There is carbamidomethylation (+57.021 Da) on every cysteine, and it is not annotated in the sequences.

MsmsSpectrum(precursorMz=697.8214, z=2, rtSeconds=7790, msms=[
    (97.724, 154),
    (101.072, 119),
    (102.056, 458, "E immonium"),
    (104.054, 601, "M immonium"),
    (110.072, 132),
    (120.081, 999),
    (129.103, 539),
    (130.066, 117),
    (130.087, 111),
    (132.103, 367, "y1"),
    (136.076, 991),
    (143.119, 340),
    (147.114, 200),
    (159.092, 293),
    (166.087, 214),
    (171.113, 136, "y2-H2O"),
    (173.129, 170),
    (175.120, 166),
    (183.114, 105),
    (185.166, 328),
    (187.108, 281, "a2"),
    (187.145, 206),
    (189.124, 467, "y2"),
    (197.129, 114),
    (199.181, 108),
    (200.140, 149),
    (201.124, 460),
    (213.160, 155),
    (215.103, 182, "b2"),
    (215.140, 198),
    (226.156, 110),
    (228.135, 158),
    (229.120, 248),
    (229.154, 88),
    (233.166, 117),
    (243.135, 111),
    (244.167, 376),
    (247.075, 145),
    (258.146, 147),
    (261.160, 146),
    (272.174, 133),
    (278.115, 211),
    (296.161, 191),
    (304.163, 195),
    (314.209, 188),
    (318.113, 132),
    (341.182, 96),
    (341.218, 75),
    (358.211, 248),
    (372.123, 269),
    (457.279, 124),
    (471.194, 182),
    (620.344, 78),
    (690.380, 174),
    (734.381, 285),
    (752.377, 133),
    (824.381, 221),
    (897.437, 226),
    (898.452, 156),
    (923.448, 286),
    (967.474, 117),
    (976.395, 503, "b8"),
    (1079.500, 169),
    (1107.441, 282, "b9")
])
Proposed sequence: DVEKEMEDMVGL
Conf.: moderate, 75%
Not ruled out: none close
Observed mass: 1393.628 Da

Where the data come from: The sample is from Nematostella vectensis. Conditions of this sample: material: whole polyps (3 females pooled); strain: North Carolina population; treatment: control (20 °C, normal conditions). The protein sample was treated with trypsin for digestion. Fragmentation: HCD; instrument: Q Exactive.